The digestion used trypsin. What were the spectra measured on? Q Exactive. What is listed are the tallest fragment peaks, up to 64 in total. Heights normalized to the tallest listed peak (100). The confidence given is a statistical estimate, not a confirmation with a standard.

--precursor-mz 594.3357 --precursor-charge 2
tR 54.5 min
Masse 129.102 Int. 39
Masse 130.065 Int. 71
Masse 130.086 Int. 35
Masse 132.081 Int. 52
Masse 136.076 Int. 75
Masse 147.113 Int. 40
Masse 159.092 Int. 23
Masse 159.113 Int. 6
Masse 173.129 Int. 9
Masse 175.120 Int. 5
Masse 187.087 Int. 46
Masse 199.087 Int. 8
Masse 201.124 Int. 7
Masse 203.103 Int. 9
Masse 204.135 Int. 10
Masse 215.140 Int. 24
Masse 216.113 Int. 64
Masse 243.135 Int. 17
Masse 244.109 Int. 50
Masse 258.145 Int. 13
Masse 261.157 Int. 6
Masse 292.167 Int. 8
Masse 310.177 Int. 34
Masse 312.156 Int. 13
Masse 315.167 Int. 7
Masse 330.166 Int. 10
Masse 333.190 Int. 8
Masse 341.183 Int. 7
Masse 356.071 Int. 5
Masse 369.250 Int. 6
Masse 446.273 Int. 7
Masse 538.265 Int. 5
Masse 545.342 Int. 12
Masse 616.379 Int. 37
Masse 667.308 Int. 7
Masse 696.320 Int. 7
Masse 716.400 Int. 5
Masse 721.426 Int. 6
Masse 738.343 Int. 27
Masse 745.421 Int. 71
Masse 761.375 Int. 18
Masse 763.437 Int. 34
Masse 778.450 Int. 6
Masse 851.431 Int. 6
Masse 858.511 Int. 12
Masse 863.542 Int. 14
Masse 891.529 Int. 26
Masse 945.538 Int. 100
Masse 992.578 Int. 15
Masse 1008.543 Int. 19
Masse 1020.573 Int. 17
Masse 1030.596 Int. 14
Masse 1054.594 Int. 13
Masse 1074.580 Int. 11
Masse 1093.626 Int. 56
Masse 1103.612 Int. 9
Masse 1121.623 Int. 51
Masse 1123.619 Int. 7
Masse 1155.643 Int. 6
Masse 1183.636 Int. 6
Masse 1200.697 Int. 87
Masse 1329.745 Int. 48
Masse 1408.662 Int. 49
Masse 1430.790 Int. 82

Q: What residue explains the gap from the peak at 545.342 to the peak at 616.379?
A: The difference is 71.037, which corresponds to alanine (A), residue mass 71.037.

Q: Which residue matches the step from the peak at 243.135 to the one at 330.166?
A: The separation is 87.031, consistent with serine (S) at residue mass 87.032.

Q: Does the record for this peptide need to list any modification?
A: No.

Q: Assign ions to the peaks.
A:
mz,ion
175.120,y1
215.140,a2
243.135,b2
312.156,b3-H2O
330.166,b3
333.190,y3
446.273,y4
545.342,y5
616.379,y6
745.421,y7
858.511,y8
945.538,y9
1074.580,y10

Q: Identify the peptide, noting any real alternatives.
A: LESIEAVISAR, near certain
Apparently also in the isolation window: LAAYYGAGYLAENYGGK, charge 3, m/z 594.29; its peaks: y1 147.113, y2 204.135, y3 261.157, y5 538.265, y6 667.308, y7 738.343, y8 851.431